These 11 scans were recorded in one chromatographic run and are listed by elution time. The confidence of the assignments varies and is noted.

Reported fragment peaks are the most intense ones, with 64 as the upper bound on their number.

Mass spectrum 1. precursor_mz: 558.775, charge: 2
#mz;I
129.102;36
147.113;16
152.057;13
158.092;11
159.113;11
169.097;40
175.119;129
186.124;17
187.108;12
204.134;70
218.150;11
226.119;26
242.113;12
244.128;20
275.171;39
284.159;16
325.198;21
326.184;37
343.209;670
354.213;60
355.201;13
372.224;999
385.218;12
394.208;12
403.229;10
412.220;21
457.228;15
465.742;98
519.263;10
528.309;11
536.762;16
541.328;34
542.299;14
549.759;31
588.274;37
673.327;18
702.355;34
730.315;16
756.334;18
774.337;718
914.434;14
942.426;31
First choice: ADRTNTDPAR
Confidence: 80%
Other contenders: none close
Peak annotations: 774.337 (b(7)), 343.209 (y(3)), 175.119 (y(1)), 465.742 (y(8) 2+), 169.097 (internal PA), 326.184 (y(3)-NH3), 942.426 (b(9)), 325.198 (y(3)-H2O), 756.334 (b(7)-H2O), 673.327 (y(6)), 457.228 (y(8)-NH3 2+), 914.434 (a(9)), 158.092 (y(1)-NH3)

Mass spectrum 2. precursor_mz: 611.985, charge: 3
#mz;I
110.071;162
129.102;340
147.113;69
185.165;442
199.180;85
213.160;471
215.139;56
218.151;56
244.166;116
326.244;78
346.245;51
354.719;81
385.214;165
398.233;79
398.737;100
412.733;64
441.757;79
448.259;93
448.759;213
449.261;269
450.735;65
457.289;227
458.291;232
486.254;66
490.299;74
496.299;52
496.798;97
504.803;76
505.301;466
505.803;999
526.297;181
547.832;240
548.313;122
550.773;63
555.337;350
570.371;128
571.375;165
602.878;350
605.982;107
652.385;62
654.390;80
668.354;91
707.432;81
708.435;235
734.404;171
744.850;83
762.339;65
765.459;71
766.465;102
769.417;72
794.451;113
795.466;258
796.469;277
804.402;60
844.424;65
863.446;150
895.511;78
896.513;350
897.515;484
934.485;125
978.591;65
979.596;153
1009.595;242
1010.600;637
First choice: no peptide assigned
Seems to contain ions of: LVLTSHLGRPK, charge 2, m/z 610.88; its peaks: 147.113 (y(1)), 213.160 (b(2)), 244.166 (y(2)), 326.244 (b(3)), 457.289 (y(4)), 570.371 (y(5)), 707.432 (y(6)), 895.511 (y(8))

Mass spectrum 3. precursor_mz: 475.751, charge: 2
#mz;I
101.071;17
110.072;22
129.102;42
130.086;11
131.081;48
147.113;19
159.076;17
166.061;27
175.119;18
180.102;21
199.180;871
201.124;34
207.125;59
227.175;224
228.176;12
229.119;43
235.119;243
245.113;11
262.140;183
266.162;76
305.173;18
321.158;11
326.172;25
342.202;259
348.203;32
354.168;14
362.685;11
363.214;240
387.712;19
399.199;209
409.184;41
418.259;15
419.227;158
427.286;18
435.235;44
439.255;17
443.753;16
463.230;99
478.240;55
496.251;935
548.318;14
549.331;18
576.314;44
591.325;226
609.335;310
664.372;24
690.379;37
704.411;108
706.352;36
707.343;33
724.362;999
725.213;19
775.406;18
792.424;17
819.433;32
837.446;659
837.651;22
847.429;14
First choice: SAQDAAFIK
Confidence: 65%
Other contenders: none close
Peak annotations: 131.081 (a(2)), 129.102 (y(1)-H2O), 664.372 (y(6)), 387.712 (y(7)-H2O 2+), 147.113 (y(1)), 159.076 (b(2)), 101.071 (Imm-Q), 792.424 (y(7)), 130.086 (y(1)-NH3)

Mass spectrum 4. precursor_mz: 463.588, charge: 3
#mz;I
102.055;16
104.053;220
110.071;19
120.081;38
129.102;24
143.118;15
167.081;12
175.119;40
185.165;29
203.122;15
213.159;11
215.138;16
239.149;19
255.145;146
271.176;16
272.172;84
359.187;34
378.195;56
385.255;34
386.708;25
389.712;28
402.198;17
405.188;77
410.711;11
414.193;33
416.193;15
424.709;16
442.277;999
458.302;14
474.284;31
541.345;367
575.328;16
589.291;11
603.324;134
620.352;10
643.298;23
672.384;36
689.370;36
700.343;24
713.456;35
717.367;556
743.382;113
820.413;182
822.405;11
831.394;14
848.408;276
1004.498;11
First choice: unassigned

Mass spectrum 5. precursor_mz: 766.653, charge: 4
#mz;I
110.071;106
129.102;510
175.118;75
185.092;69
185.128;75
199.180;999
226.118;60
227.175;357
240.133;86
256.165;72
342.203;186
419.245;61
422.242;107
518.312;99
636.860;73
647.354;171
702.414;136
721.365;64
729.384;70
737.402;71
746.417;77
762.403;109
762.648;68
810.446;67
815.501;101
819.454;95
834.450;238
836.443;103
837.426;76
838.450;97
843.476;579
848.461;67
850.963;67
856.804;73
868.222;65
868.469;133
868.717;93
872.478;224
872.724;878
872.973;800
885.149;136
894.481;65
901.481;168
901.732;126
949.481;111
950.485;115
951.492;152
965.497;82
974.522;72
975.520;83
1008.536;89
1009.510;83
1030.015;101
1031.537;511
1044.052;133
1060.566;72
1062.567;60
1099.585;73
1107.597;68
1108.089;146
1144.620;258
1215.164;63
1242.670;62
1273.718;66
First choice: unidentified
Seems to contain ions of: LLDPPLHEFLPQTKEQQLDLAQKIGMPVEVIMR, charge 5, m/z 766.22; its peaks: 175.118 (y(1)), 227.175 (b(2)), 342.203 (b(3)), 419.245 (y(3)), 518.312 (y(4)), 647.354 (y(5)), 843.476 (y(7)), 974.522 (y(8)), 1031.537 (y(9)), 1062.567 (b(9)), 1144.620 (y(10))

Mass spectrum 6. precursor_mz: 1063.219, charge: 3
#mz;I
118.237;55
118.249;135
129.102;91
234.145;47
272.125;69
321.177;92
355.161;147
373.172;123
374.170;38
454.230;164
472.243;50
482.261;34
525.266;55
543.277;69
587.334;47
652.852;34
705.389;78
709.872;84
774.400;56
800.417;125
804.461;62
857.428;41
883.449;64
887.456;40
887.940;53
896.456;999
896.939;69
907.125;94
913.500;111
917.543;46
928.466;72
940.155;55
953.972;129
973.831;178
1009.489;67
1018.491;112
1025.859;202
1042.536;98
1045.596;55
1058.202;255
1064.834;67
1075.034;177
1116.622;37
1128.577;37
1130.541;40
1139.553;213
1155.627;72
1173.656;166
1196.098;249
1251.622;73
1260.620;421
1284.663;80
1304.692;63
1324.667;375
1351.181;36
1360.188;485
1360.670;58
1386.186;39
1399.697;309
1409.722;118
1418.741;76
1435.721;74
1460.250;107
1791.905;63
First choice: no reliable match

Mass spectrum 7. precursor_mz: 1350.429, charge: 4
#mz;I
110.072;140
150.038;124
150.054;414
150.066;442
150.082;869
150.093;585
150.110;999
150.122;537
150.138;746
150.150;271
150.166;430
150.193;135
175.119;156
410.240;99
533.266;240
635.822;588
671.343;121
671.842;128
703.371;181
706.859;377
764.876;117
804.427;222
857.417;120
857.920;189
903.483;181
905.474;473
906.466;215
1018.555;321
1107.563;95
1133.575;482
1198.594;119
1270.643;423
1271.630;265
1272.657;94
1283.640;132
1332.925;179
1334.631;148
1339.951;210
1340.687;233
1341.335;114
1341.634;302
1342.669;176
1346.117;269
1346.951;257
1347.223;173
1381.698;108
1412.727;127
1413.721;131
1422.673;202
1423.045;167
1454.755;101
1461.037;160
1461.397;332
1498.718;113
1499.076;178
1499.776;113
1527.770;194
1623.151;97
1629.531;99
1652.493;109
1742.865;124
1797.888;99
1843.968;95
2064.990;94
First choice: no reliable match

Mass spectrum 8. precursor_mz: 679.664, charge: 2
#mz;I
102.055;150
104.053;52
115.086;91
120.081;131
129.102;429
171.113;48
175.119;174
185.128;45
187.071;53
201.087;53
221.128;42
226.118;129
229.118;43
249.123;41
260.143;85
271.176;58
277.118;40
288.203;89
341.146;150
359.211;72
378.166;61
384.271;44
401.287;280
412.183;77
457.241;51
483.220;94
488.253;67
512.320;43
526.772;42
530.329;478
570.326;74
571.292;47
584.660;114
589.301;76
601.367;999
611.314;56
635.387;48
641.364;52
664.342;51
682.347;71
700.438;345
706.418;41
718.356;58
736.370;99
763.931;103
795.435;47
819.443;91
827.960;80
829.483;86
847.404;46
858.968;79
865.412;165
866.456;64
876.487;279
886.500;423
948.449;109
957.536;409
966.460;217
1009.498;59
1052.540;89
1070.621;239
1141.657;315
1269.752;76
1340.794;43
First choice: no confident match
Seems to contain ions of: MKVETFETPQDAAKALAGEVAELIR, charge 4, m/z 680.11; its peaks: 175.119 (y(1)), 260.143 (b(2)), 288.203 (y(2)), 359.211 (b(3)), 401.287 (y(3)), 488.253 (b(4)), 530.329 (y(4)), 589.301 (b(5)), 601.367 (y(5)), 700.438 (y(6)), 736.370 (b(6)), 829.483 (y(7)), 865.412 (b(7)), 886.500 (y(8)), 957.536 (y(9)), 966.460 (b(8)), 1070.621 (y(10)), 1141.657 (y(11)), 1269.752 (y(12)), 1340.794 (y(13))

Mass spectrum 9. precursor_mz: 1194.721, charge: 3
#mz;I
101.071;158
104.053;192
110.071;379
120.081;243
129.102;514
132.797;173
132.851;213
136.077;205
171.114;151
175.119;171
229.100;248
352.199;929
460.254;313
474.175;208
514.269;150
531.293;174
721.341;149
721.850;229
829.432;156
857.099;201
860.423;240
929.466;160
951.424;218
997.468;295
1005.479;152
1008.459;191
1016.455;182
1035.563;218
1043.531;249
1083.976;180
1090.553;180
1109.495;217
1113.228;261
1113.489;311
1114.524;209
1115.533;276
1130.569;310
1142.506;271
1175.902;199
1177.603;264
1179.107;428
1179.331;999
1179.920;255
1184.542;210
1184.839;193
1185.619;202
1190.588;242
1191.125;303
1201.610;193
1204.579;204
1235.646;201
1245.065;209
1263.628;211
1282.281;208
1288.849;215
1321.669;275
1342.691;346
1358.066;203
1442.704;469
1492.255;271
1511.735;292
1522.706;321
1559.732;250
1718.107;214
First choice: no confident match

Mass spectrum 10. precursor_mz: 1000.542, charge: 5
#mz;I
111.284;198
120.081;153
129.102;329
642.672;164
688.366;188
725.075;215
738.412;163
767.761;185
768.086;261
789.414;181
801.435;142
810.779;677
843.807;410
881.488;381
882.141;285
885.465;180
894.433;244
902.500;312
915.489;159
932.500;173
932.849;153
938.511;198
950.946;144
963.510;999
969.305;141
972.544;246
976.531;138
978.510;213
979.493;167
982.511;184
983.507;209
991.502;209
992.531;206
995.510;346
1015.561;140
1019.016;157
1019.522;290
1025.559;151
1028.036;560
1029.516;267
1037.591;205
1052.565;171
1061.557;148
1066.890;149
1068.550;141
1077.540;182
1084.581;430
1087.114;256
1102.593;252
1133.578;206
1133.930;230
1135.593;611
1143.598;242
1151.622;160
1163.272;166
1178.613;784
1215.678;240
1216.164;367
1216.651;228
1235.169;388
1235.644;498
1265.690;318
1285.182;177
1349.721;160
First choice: unknown

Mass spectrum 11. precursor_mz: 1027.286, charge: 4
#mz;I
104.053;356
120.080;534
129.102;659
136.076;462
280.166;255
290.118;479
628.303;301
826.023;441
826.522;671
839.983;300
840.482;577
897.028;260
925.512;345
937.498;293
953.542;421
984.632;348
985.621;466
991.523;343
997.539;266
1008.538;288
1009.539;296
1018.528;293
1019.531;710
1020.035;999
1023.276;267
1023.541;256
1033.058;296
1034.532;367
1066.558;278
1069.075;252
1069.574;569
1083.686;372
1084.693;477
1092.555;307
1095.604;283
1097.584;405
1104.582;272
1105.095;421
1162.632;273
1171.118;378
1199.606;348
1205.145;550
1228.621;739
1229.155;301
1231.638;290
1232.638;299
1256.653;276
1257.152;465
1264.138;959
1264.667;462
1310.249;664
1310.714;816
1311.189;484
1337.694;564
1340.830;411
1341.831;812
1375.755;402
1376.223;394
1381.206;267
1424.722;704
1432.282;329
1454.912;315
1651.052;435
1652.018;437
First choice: AQGQKDPLVEYKSEAYDLFITLMESIKSEAISNLFK
Confidence: 60%
Other contenders: none close
Peak annotations: 129.102 (y(1)-H2O), 120.080 (Imm-F), 136.076 (Imm-Y), 104.053 (Imm-M), 991.523 (y(9)-NH3), 628.303 (b(6)), 1009.539 (y(9) M+1), 937.498 (b(9)), 1231.638 (y(21) 2+), 1008.538 (y(9)), 1066.558 (b(10))

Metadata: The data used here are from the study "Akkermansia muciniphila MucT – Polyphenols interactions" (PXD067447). Sample species: Akkermansia muciniphila ATCC BAA-835. The sample: strain: MucT (ATCC BAA-835); material: cells; medium: basal medium; treatment: vehicle control; time: 21 h. Proteolytic enzyme: trypsin. For these measurements the instrument was Orbitrap Exploris 480 and fragmentation was done by HCD.